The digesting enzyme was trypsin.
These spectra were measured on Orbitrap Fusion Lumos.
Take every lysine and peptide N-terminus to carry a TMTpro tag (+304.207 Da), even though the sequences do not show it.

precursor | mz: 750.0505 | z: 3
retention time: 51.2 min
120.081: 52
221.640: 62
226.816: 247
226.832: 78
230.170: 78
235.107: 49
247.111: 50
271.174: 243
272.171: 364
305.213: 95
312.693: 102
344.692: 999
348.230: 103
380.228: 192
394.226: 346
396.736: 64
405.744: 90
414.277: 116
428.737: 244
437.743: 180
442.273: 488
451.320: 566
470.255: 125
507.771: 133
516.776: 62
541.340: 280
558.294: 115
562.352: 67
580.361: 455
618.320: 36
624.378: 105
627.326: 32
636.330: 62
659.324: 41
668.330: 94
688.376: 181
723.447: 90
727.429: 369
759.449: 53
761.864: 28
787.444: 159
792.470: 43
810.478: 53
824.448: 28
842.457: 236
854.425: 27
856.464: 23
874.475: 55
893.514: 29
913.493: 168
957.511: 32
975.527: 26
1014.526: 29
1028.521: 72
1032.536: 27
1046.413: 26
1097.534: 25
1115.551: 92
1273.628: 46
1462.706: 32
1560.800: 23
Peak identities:
451.32,y1 +K
580.36,y2 +E
727.43,y3 +F
842.46,y4 +D
913.49,y5 +A
1028.52,y6 +D
1115.55,y7 +S
1273.63,y9 +GT
442.27,b1 +H
221.64,b1(2+)
541.34,b2 +V
271.17,b2(2+)
688.38,b3 +M(ox)
344.69,b3(2+)
787.44,b4 +V
394.23,b4(2+)
874.48,b5 +S
437.74,b5(2+)
975.53,b6 +T
516.78,b7(2+) +G
668.33,b10(2+) +TSD
562.35,y2-H2O
824.45,y4-H2O
1097.53,y7-H2O
624.38,b3-CH4SO
723.45,b4-CH4SO
810.48,b5-CH4SO
856.46,b5-H2O
428.74,b5-H2O(2+)
957.51,b6-H2O
1014.53,b7-H2O
507.77,b7-H2O(2+)
558.29,b8-H2O(2+)
659.32,b10-H2O(2+)
414.28,a1
759.45,a4
247.11,VM(ox) internal
120.08,Imm-F
305.21,intact tag
Sequence: HVM(ox)VSTGTSDADFEK
Match confidence: 99%
Mods: oxidation on M3
Elemental formula: C84[13C]14H156N20[15N]4O33S
Monoisotopic mass: 2247.1338 Da
Error: -1.9 ppm
Matched intensity: 78%
Bond coverage: 14 of 14
Residues the ladder does not order: none